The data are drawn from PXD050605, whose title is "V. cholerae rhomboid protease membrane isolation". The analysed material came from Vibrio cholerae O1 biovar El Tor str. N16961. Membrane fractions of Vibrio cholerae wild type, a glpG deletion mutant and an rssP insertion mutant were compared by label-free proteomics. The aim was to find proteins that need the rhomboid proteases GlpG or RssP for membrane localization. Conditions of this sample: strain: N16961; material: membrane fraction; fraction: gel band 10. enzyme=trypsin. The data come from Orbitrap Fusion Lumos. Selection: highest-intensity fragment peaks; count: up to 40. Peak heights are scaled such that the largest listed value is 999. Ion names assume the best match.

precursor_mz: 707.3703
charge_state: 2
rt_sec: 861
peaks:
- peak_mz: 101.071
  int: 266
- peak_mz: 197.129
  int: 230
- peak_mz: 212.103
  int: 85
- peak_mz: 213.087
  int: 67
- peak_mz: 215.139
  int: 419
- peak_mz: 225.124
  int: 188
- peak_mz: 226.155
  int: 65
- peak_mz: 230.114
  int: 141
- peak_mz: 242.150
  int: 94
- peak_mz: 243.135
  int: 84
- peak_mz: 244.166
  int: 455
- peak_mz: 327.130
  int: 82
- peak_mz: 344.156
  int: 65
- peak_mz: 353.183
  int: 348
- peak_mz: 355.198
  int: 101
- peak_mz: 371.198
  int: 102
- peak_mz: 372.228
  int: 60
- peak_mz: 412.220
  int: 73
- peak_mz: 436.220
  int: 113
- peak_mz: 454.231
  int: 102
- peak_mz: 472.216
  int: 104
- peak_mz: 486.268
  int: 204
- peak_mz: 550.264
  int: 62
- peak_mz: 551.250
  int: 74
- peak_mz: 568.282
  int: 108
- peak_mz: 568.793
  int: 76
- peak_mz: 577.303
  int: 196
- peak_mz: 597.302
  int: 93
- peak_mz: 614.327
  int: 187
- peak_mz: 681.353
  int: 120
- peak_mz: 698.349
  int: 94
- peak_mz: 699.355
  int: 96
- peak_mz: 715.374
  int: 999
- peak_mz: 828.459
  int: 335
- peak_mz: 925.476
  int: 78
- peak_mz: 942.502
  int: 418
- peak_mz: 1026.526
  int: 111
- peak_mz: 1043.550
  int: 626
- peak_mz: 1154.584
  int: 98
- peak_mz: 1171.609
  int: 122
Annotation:
| m/z | ion |
|---|---|
| 244.166 | y2 +PK |
| 372.228 | y3 +Q |
| 486.268 | y4 +N |
| 614.327 | y5 +Q |
| 715.374 | y6 +T |
| 828.459 | y7 +I |
| 942.502 | y8 +N |
| 1043.550 | y9 +T |
| 1171.609 | y10 +Q |
| 243.135 | b2 +EL |
| 226.155 | y2-H2O |
| 355.198 | y3-NH3 |
| 597.302 | y5-NH3 |
| 698.349 | y6-NH3 |
| 925.476 | y8-NH3 |
| 1026.526 | y9-NH3 |
| 1154.584 | y10-NH3 |
| 577.303 | y10-H2O 2+ |
| 225.124 | b2-H2O |
| 353.183 | b3-H2O |
| 454.231 | b4-H2O |
| 681.353 | b6-H2O |
| 215.139 | a2 |
| 212.103 | int(QT-H2O) |
| 230.114 | int(QT) |
| 242.150 | int(LQ) |
| 344.156 | int(QTN) |
| 472.216 | int(TQNQ) |
| 101.071 | Q immonium |
Peptide call: ELQTNITQNQPK
Reliability: very high, 99%
Intensity explained: 85% | Organism: Vibrio cholerae | Observed mass: 1412.726 Da | Order not shown by the fragments: E1-L2, P11-K12